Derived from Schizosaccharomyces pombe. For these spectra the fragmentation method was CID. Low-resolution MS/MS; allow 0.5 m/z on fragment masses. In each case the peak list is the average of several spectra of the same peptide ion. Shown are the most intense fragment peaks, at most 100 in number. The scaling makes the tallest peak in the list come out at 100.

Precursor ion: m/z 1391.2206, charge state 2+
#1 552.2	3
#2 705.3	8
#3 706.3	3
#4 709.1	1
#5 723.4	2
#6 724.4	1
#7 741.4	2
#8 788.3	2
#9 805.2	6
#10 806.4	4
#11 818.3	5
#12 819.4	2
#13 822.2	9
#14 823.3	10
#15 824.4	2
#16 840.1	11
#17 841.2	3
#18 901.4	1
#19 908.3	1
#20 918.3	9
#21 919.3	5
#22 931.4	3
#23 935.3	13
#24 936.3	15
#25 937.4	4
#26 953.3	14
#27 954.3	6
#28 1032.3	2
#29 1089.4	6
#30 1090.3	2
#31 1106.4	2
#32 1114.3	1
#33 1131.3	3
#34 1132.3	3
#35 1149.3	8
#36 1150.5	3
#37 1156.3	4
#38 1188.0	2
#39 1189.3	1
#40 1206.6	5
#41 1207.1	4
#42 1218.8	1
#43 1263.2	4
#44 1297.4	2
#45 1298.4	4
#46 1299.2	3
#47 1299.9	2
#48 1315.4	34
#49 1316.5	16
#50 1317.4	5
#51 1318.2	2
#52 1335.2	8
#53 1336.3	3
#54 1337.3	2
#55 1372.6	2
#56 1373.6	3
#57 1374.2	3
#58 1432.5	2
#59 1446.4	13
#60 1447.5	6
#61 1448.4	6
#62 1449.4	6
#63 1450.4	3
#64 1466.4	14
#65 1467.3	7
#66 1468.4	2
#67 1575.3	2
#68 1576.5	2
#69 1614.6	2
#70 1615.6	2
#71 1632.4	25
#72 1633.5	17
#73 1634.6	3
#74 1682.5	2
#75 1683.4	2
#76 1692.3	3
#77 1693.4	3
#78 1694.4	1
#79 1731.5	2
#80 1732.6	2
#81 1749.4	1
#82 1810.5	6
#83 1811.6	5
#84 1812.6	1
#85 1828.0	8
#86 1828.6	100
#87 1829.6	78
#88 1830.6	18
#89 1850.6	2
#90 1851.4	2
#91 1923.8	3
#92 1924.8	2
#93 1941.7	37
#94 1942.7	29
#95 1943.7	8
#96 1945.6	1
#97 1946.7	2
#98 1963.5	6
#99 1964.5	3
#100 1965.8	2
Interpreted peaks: 705.3 [y6] | 818.3 [y7 +I] | 931.4 [y8 +I] | 1089.4 [y10 +GT] | 1315.4 [y12 +PE] | 1446.4 [y13 +M] | 1632.4 [y15 +GE] | 1828.6 [y17 +PV] | 1941.7 [y18 +L] | 1106.4 [y21^2 +GNV] | 840.1 [b9] | 953.3 [b10 +L] | 1149.3 [b12 +PV] | 1466.4 [b15 +GEM] | 1810.5 [y17-H2O] | 1923.8 [y18-H2O] | 552.2 [b6-H2O] | 822.2 [b9-H2O] | 823.3 [b9-NH3] | 935.3 [b10-H2O] | 936.3 [b10-NH3] | 1131.3 [b12-H2O] | 1448.4 [b15-H2O] | 706.3 [y6+i] | 819.4 [y7+i] | 824.4 [b9-NH3+i] | 841.2 [b9+i] | 937.4 [b10-NH3+i] | 954.3 [b10+i] | 1090.3 [y10+i] | 1150.5 [b12+i] | 1316.5 [y12+i] | 1447.5 [y13+i] | 1467.3 [b15+i] | 1633.5 [y15+i] | 1829.6 [y17+i] | 1924.8 [y18-H2O+i] | 1942.7 [y18+i]
Rank 1: NAALTVGNVLPVGEMPEGTIISNVEEK
Reliability: near certain
Modified residues: none; Elemental formula: C120H201N31O42S; Theoretical neutral mass: 2780.4266 Da; Explained intensity: 73%; Order taken from the database: N1-V6, G7-V9, P11-V12, G13-E14, P16-E17, G18-T19, S22-K27